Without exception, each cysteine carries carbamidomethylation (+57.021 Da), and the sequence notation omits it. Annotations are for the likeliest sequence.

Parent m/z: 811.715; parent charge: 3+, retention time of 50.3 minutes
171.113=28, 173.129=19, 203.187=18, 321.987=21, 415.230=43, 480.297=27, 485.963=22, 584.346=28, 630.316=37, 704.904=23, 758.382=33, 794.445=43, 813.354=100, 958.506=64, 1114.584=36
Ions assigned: 415.230 y5; 758.382 y8 +QSQ; 958.506 y10 +TV; 1114.584 y12 +GV; 630.316 b6; 171.113 a2
Possible sequences:
1) PTSESKEDQWMGVTVQSQGPGGK (0.60)
2) another sequence or form (0.40)

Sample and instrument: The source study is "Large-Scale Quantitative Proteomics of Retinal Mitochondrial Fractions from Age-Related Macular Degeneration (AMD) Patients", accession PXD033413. Derived from Homo sapiens. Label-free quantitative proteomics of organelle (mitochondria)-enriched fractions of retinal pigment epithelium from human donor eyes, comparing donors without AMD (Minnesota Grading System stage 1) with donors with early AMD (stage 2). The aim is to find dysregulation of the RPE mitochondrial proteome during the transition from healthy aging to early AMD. Sample conditions: material: retinal pigment epithelium, organelle-enriched fraction; clinical group: no AMD (Minnesota Grading System stage 1). The proteins underwent trypsin digestion. What were the spectra measured on? Orbitrap Fusion Lumos.